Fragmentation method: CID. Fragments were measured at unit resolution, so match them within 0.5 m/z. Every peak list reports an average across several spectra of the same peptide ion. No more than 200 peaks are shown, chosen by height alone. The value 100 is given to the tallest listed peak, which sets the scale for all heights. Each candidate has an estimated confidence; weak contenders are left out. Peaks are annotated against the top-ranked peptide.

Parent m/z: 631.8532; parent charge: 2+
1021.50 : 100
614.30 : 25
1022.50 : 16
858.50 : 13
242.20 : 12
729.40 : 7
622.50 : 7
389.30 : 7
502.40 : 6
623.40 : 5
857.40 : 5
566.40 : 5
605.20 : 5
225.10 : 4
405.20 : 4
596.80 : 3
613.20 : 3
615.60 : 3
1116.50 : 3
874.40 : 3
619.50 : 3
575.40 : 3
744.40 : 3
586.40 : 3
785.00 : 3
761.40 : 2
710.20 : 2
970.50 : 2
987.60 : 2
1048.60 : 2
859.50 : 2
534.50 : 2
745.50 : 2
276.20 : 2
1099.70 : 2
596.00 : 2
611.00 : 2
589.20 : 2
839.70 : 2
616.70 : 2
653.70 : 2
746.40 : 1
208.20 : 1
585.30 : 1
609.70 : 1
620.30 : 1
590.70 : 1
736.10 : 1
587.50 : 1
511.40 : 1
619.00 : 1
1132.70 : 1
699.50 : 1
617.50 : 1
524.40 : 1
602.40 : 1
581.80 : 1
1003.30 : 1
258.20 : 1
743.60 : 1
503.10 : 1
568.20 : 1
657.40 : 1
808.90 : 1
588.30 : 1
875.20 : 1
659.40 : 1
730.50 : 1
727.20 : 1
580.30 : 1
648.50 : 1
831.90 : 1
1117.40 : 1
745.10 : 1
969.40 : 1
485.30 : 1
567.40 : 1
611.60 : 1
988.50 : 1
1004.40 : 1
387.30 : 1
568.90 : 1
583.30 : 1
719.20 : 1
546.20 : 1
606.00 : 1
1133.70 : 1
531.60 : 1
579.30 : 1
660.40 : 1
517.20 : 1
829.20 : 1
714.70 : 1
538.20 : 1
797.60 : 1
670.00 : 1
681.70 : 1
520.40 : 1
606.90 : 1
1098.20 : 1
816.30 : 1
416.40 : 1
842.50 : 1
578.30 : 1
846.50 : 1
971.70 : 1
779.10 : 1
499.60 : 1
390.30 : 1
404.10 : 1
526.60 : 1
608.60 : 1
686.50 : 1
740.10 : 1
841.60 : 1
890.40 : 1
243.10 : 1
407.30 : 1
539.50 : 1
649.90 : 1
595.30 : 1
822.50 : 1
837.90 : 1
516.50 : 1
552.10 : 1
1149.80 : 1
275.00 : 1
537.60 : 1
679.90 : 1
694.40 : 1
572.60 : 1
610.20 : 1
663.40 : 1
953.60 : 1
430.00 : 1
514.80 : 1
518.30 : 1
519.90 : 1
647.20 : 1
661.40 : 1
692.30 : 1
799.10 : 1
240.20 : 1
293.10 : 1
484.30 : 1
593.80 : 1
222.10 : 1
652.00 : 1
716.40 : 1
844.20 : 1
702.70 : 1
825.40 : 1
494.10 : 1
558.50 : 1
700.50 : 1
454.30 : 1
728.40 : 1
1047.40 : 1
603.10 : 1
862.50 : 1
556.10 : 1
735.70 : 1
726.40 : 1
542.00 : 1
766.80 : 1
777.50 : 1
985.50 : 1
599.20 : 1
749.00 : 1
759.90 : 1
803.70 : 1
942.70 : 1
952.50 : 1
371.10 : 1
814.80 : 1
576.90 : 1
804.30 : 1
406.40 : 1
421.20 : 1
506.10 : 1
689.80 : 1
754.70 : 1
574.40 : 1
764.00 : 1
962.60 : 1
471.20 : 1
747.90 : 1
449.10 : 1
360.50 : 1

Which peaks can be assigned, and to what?
389.30 -> y3 | 502.40 -> y4 | 615.60 -> y5 | 729.40 -> y6 | 858.50 -> y7 | 1021.50 -> y8 | 575.40 -> y9++ | 242.20 -> b2 | 405.20 -> b3 | 761.40 -> b6 | 874.40 -> b7 | 987.60 -> b8 | 1116.50 -> b9 | 225.10 -> b2-NH3 | 744.40 -> b6-NH3 | 857.40 -> b7-NH3 | 970.50 -> b8-NH3 | 390.30 -> y3 M+1 | 406.40 -> b3 M+1 | 730.50 -> y6 M+1 | 859.50 -> y7 M+1 | 988.50 -> b8 M+1 | 1022.50 -> y8 M+1 | 1117.40 -> b9 M+1

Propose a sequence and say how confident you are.
LQYENLLLEK
Confidence in the match: firm, 99%

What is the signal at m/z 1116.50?
The peak at m/z 1116.50 is the ion b9, which here means the first 9 residues (LQYENLLLE), charge 1+.

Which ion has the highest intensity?
The identity of the m/z 1021.50 peak is y8: the last 8 residues (YENLLLEK), charge 1+.

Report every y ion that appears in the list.
y3, y4, y5, y6, y7, y8 and y9.